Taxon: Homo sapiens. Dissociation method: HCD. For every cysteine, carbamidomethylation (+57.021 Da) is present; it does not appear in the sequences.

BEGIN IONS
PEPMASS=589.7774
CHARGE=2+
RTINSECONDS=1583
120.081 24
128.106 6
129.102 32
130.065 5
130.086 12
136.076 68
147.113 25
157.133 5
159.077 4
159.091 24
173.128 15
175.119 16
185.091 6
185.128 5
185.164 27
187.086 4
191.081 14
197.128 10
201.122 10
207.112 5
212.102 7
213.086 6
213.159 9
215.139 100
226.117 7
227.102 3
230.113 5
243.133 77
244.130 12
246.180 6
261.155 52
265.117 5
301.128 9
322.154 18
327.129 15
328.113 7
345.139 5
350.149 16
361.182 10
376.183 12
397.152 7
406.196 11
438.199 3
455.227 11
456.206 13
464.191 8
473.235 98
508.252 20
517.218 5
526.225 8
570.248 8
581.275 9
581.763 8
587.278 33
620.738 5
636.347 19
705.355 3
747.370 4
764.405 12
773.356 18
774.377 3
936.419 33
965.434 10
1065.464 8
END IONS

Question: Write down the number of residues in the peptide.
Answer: Residues: 9.

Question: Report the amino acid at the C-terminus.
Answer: Lysine (K)

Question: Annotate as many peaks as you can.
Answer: y1 +K at 147.113; y2 +N at 261.155; y3 +D at 376.183; y4 +P at 473.235; y5 +N at 587.278; y6 +W at 773.356; y7 +Y at 936.419; y8 +E at 1065.464; b2 +LE at 243.133; b3 +Y at 406.196; y1-H2O at 129.102; y1-NH3 at 130.086; y2-NH3 at 244.130; y4-H2O at 455.227; y4-NH3 at 456.206; y5-NH3 at 570.248; a2 at 215.139; internal PD-CO at 185.091; internal NP at 212.102; internal PD at 213.086; internal WN at 301.128; internal YW-CO at 322.154; internal NPD at 327.129; internal YW at 350.149; internal YWN at 464.191; immonium Y at 136.076; immonium W at 159.091

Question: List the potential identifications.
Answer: LEYWNPDNK - very strong

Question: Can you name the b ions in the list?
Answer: b2 and b3.

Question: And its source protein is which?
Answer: IGF-like family receptor 1 (IGFLR1, Q9H665), residues 29 to 37.